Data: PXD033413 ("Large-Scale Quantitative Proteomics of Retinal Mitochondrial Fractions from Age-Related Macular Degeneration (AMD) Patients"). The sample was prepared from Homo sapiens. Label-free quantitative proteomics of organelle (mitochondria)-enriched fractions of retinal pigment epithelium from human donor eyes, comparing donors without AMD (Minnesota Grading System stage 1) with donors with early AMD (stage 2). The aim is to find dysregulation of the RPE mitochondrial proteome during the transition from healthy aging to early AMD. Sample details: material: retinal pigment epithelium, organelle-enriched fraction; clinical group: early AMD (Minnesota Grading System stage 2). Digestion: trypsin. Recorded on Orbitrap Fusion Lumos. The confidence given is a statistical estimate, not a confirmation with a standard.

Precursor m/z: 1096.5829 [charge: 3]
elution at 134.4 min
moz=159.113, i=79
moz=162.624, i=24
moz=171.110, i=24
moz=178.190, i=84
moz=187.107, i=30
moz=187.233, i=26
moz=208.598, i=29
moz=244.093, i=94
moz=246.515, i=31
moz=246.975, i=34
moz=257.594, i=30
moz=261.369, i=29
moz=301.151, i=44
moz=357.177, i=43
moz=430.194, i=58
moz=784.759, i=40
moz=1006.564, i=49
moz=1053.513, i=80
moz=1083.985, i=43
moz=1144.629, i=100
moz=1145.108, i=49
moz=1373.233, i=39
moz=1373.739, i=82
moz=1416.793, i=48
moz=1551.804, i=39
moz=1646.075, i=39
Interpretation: SVNELTDQIFEGPLKAEPLKDEAYVQILK (prob. 0.90)
Modifications: none | Calculated monoisotopic mass: 3286.7337 Da | Share of listed intensity explained: 45% | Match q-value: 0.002 | Source protein: Unconventional myosin-VIIa (MYO7A, Q13402) | Residues: 1791-1819 | Order not fixed by the main ion series: S1-V2, T6-I9, F10-E11, G12-E17, P18-K29
Annotation: 159.113 -> a2, 187.107 -> b2, 301.151 -> b3, 357.177 -> int(NEL), 430.194 -> b4, 1006.564 -> y18^2+, 1144.629 -> y20^2+, 1373.233 -> y24^2+, 1373.739 -> y24^2+ M+1, 1416.793 -> y12